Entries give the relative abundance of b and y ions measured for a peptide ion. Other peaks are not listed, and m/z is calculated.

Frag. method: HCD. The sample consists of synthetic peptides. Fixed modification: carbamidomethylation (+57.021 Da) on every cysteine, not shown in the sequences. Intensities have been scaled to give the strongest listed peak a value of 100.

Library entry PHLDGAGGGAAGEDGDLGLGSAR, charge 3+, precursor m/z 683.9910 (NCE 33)
[175.119,15] y1
[235.119,16] b2
[246.156,5] y2
[324.659,3] b7 2+
[333.188,6] y3
[348.203,3] b3
[353.169,8] b8 2+
[381.680,16] b9 2+
[390.210,53] y4
[417.199,17] b10 2+
[452.717,6] b11 2+
[463.230,8] b4
[481.228,5] b12 2+
[503.294,21] y5
[520.251,4] b5
[545.749,5] b13 2+
[560.315,100] y6
[573.773,2] y12 2+
[591.289,13] b6
[603.263,5] b14 2+
[648.310,8] b7
[673.399,45] y7
[689.287,15] b16 2+
[705.331,7] b8
[762.353,44] b9
[788.426,16] y8
[833.390,58] b10
[845.448,42] y9
[904.427,29] b11
[960.474,41] y10
[961.449,31] b12
[1089.517,9] y11
[1090.491,10] b13
[1146.539,26] y12
[1217.576,5] y13
[1377.567,8] b16

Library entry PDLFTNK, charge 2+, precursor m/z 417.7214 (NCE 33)
[147.113,23] y1
[213.087,100] b2
[261.156,54] y2
[326.171,40] b3
[362.203,56] y3
[473.239,6] b4
[509.272,38] y4
[574.287,2] b5
[622.356,34] y5
[737.383,57] y6

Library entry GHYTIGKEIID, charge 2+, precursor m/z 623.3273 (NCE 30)
[134.045,2] y1
[195.088,100] b2
[247.129,17] y2
[358.151,36] b3
[379.203,3] b7 2+
[443.725,25] b8 2+
[459.199,15] b4
[500.267,28] b9 2+
[526.287,8] y9 2+
[556.809,4] b10 2+
[572.283,7] b5
[594.817,2] y10 2+
[629.304,9] b6
[674.372,15] y6
[757.399,7] b7
[787.456,9] y7
[886.442,19] b8
[888.504,10] y8
[999.526,19] b9
[1051.567,17] y9

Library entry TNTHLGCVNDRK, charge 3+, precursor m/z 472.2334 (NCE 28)
[152.111,12] y2 2+
[216.098,32] b2
[266.646,8] y4 2+
[303.214,14] y2
[317.146,8] b3
[396.195,7] y6 2+
[418.241,12] y3
[424.706,19] y7 2+
[442.208,19] b8 2+
[454.204,9] b4
[481.248,15] y8 2+
[532.284,43] y4
[549.777,59] y9 2+
[600.301,100] y10 2+
[631.352,16] y5
[657.323,51] y11 2+
[784.341,12] b7
[848.404,19] y7
[961.488,13] y8

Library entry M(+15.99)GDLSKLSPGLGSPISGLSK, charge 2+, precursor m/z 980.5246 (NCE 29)
[147.113,7] y1
[205.064,7] b2
[234.145,17] y2
[320.091,30] b3
[347.229,4] y3
[404.250,12] y4
[433.175,13] b4
[491.282,27] y5
[520.207,14] b5
[648.302,13] b6
[701.419,34] y7
[720.925,5] y15 2+
[761.386,34] b7
[764.441,8] y16 2+
[788.451,8] y8
[807.414,3] b17 2+
[820.983,9] y17 2+
[845.473,23] y9
[848.418,40] b8
[878.496,4] y18 2+
[907.007,4] y19 2+
[907.472,8] b19 2+
[958.557,6] y10
[1015.578,9] y11
[1112.631,100] y12
[1115.577,6] b11
[1199.663,57] y13
[1259.630,12] b13
[1312.747,31] y14
[1440.842,8] y15
[1469.767,6] b15
[1527.874,6] y16

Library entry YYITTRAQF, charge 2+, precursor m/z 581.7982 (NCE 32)
[166.086,4] y1
[294.145,1] y2
[327.134,31] b2
[418.735,1] y7 2+
[440.218,2] b3
[521.283,4] y4
[541.266,1] b4
[622.331,16] y5
[723.378,73] y6
[798.414,2] b6
[836.462,100] y7
[869.452,1] b7
[997.510,3] b8
[999.526,19] y8

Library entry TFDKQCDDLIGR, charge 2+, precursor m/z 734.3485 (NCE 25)
[175.119,7] y1
[232.140,34] y2
[249.123,15] b2
[345.224,11] y3
[364.150,19] b3
[458.309,33] y4
[488.729,2] y8 2+
[492.245,18] b4
[552.777,66] y9 2+
[562.240,1] b9 2+
[573.336,31] y5
[610.290,100] y10 2+
[620.304,27] b5
[683.825,23] y11 2+
[688.362,15] y6
[780.334,6] b6
[848.393,64] y7
[895.361,17] b7
[976.452,64] y8
[1010.388,16] b8
[1104.547,10] y9
[1123.472,5] b9
[1219.574,23] y10
[1236.557,10] b10
[1293.578,2] b11

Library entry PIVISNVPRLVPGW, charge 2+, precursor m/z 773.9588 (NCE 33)
[205.097,7] y1
[211.144,100] b2
[262.119,12] y2
[310.213,73] b3
[359.171,48] y3
[423.297,7] b4
[458.240,1] y4
[488.801,2] b9 2+
[510.329,2] b5
[545.343,4] b10 2+
[594.877,1] b11 2+
[624.372,2] b6
[643.403,1] b12 2+
[671.914,1] b13 2+
[723.440,2] b7
[727.425,1] y6
[820.493,1] b8
[824.478,18] y7
[923.546,5] y8
[976.594,1] b9
[1037.589,11] y9
[1089.678,2] b10
[1124.621,31] y10
[1188.746,13] b11
[1237.705,21] y11
[1336.774,17] y12
[1342.821,1] b13
[1449.858,1] y13

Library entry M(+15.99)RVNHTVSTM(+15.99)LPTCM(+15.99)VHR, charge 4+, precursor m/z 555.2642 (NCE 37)
[175.119,60] y1
[312.178,38] y2
[327.661,61] b5 2+
[359.660,5] y5 2+
[378.185,83] b6 2+
[411.246,28] y3
[427.719,52] b7 2+
[458.710,42] y7 2+
[471.235,30] b8 2+
[517.255,34] b4
[521.759,26] b9 2+
[558.282,20] y4
[595.276,58] b10 2+
[651.818,7] b11 2+
[654.314,100] b5
[718.312,33] y5
[755.362,67] b6
[819.360,30] y6
[854.430,29] b7
[916.413,81] y7

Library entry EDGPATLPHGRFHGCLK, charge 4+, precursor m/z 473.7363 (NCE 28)
[147.113,23] y1
[245.077,2] b2
[371.191,8] y9 3+
[403.542,34] y10 3+
[441.236,10] y11 3+
[474.919,6] y12 3+
[487.753,7] y8 2+
[498.598,19] y13 3+
[530.949,17] y14 3+
[549.956,8] y15 3+
[556.283,15] y9 2+
[588.298,7] y16 3+
[604.809,100] y10 2+
[661.351,15] y11 2+
[711.875,14] y12 2+
[747.393,37] y13 2+